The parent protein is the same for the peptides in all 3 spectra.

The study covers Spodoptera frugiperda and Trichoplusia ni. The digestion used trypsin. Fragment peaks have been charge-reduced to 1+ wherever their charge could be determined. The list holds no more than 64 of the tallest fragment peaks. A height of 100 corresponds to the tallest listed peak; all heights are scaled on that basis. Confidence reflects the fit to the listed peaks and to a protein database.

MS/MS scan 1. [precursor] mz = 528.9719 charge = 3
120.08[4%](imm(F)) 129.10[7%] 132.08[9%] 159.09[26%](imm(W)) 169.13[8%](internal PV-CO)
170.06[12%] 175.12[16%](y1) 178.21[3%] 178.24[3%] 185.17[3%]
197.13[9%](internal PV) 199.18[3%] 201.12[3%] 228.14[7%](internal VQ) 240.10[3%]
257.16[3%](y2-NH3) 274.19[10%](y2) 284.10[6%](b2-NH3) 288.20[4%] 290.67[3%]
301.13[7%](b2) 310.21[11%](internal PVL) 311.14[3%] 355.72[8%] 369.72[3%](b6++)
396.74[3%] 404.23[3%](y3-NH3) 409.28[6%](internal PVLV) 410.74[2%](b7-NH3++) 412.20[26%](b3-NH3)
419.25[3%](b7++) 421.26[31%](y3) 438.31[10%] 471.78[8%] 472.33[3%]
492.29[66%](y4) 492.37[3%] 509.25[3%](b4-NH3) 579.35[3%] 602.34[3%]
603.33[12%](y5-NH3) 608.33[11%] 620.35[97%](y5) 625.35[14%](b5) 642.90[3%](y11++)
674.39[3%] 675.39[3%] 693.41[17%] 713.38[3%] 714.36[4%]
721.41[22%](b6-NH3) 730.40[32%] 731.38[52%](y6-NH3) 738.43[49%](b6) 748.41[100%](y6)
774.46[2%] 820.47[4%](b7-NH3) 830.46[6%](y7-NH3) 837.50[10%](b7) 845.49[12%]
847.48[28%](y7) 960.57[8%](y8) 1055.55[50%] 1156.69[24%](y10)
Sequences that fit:
- WNKPVLVQQAFVR | firm

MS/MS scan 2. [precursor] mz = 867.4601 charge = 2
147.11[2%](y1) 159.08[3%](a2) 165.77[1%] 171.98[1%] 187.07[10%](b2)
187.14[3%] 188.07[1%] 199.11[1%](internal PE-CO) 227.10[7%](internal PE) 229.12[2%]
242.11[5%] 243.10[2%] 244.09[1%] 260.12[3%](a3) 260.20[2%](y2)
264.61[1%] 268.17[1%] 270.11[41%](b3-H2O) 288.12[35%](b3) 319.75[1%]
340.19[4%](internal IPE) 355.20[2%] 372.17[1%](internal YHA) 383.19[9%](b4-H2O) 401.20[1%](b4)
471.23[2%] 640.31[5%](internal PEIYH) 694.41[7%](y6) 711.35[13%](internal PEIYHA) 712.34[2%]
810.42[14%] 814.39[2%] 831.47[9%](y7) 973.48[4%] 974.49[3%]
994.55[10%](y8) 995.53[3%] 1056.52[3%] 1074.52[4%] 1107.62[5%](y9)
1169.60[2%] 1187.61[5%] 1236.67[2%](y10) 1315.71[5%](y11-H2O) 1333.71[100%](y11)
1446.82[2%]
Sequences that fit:
- DATIPEIYHAVYTLK | firm

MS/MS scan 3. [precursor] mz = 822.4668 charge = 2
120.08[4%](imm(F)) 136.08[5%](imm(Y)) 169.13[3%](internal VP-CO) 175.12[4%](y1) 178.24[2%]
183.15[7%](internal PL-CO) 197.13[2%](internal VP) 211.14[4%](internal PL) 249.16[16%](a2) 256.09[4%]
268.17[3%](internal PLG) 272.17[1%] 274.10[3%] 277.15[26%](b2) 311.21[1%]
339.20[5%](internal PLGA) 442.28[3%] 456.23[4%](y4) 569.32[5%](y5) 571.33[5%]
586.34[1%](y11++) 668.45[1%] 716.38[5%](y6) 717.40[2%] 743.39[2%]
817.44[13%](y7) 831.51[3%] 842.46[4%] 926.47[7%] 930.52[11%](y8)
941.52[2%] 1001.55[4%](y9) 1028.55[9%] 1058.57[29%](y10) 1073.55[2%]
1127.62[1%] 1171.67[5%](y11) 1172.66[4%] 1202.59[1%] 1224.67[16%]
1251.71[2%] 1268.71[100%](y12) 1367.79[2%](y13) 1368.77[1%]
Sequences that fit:
- YLVPLGALTFLSGHR | firm

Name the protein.
Dolichyl-diphosphooligosaccharide--protein glycosyltransferase subunit 2 (LOC113496346, A0A7E5VSK8, Trichoplusia ni).

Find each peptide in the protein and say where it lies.
DATIPEIYHAVYTLK (111-125), WNKPVLVQQAFVR (414-426), YLVPLGALTFLSGHR (594-608).

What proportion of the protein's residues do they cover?
43 of 621 residues, which is 7%.